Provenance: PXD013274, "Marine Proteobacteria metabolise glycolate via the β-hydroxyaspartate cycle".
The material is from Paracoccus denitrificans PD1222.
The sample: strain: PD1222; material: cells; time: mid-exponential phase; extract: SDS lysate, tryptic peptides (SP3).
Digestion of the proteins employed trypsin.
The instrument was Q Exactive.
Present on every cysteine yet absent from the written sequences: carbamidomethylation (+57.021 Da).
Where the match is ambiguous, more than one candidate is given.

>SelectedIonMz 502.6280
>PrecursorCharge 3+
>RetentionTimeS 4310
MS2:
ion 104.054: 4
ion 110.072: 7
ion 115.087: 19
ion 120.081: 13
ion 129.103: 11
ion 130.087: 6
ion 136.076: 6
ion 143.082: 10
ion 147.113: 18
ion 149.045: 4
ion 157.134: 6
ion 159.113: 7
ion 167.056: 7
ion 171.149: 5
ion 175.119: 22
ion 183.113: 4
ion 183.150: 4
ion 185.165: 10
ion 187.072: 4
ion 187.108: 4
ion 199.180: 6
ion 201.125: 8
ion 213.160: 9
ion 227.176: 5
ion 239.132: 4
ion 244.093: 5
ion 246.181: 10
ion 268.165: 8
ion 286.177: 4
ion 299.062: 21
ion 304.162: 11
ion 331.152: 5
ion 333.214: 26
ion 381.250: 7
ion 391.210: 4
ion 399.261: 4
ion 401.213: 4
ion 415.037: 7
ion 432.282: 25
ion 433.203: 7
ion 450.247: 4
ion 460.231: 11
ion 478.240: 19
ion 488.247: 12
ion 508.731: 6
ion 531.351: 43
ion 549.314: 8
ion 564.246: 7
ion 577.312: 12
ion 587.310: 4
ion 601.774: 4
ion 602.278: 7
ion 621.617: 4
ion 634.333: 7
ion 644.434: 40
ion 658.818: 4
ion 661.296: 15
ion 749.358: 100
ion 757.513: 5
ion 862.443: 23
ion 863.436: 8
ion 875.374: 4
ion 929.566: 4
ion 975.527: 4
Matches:
- RYASVGDIIVVSVK, probability 99%
PTMs: none | Theoretical neutral mass: 1504.8613 Da | Explained intensity: 63% | Backbone bonds with an ion: 11 of 13 | Measured neutral mass: 1504.862 Da
Marked peaks: y1 147.113, y2 246.181, y3 333.214, y4 432.282, y5 531.351, y6 644.434, y7 757.513, y9 929.566, b3 391.210, b4 478.240, b5 577.312, b6 634.333, b7 749.358, b8 862.443, b9 975.527, y1-H2O 129.103, y1-NH3 130.087, b4-H2O 460.231, a4 450.247, a5 549.314, int SV-CO 159.113, int IV-CO 185.165, int SV 187.108, int II-CO 199.180, int IV 213.160, int II 227.176, int VVS-H2O 268.165, int VVS 286.177, int IVVS 399.261, Y immonium 136.076